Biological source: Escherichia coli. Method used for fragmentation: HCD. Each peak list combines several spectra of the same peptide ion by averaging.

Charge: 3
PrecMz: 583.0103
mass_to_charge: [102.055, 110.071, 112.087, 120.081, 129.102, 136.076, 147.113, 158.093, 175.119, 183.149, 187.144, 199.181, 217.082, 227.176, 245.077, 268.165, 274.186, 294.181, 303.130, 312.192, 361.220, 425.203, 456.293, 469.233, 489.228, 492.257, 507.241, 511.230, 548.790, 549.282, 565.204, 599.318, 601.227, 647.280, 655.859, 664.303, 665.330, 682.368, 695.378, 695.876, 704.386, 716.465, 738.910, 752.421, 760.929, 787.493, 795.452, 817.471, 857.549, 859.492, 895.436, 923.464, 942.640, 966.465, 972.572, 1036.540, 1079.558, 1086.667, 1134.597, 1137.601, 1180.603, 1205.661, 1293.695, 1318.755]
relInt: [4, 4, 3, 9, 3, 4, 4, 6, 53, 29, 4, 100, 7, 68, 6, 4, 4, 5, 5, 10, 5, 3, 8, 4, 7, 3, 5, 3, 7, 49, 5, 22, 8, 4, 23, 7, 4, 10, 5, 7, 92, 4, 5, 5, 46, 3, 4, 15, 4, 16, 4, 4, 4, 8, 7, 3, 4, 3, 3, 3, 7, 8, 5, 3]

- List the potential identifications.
  ILLPLTLAILDGMSVR + a sodium ion in place of a proton (+21.982 Da) (site open) (confidence 99%)

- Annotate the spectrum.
  y1	175.119
y2	274.186
y3	361.220
y4	492.257
y5	549.282
y10^2	548.790
y11^2	599.318
y12^2	655.859
y13^2	704.386
y14^2	760.929
y15^2	817.471
b2	227.176
y1-17	158.093
y8-17	895.436
y9-17	966.465
y10-17	1079.558
y11-17	1180.603
y12-17	1293.695
y13-18^2	695.378
y13-17^2	695.876
y14-17^2	752.421
a2	199.181
internal-PLT-18	294.181
internal-PLT	312.192
imm R-17	112.087

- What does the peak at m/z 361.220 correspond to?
  The peak at m/z 361.220 is y3: the last 3 residues (SVR), charge 1+.

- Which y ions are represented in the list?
  y1, y2, y3, y4, y5, y10, y11, y12, y13, y14 and y15.

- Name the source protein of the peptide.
  Chemotaxis protein CheA (cheA, P07363), residues 503 to 518.

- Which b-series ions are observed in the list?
  b2.